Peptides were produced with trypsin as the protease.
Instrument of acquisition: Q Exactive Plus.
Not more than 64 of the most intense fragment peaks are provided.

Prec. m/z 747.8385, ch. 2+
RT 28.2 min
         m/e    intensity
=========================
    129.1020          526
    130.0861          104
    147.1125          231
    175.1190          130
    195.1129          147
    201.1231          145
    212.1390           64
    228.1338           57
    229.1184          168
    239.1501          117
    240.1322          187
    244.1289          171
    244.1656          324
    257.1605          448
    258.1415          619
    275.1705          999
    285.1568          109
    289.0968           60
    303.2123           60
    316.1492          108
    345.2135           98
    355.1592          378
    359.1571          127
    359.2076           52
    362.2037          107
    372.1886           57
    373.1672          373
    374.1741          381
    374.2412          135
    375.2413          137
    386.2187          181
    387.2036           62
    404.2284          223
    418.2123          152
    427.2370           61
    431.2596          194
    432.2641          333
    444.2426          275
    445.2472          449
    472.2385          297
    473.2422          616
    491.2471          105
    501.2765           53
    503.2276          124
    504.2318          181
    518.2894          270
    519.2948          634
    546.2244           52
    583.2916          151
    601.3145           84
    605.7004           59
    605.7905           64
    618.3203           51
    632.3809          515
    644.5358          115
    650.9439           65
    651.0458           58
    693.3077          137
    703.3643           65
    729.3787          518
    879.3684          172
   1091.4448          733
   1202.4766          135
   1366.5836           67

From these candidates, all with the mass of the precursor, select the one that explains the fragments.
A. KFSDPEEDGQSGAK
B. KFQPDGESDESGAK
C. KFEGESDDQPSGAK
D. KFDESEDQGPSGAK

KFQPDGESDESGAK, candidate B. b and y ions that find a matching peak: 4 for A, 11 for B, 4 for C and 4 for D.

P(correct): 90%
Runners-up: KQFPDGESDESGAK [5%]
Marked peaks for the first candidate: 129.1020 -> y(1)-H2O, 130.0861 -> y(1)-NH3, 147.1125 -> y(1), 201.1231 -> y(2)-NH3, 257.1605 -> y(3)-H2O, 258.1415 -> y(3)-NH3, 275.1705 -> y(3), 362.2037 -> y(4), 386.2187 -> b(3)-H2O, 387.2036 -> b(3)-NH3, 404.2284 -> b(3), 473.2422 -> y(5)-H2O, 491.2471 -> y(5), 501.2765 -> b(4), 546.2244 -> y(11)^2, 693.3077 -> y(7), 879.3684 -> y(9), 1091.4448 -> y(11), 1202.4766 -> b(11)-H2O, 1366.5836 -> y(13)